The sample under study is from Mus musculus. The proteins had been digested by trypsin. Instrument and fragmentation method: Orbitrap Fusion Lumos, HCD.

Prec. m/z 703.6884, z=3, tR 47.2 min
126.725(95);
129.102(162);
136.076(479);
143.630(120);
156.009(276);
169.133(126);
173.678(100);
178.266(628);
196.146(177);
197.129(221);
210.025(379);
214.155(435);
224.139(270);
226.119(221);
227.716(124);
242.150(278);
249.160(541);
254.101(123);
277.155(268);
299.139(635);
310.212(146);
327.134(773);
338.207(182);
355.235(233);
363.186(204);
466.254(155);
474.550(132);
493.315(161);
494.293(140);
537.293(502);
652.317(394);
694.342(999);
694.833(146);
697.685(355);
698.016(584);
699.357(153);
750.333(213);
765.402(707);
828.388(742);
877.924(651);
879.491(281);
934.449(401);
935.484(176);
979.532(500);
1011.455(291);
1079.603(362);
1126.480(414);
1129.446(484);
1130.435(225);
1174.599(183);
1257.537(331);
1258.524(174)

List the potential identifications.
QLIVGVNKMDSTEPAYSEK (near certain)

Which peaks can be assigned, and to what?
  129.102 y1-H2O+
  136.076 Y immonium
  214.155 a2+
  224.139 b2-H2O+
  242.150 b2+
  338.207 b3-NH3+
  355.235 b3+
  363.186 y3+
  493.315 b5-H2O+
  494.293 b5-NH3+
  694.342 y6+
  697.685 precursor-H2O+++
  698.016 precursor-NH3+++
  699.357 b13-H2O++
  750.333 y13++
  828.388 y15++
  877.924 y16++
  934.449 y17++
  1011.455 y9+
  1126.480 y10+
  1257.537 y11+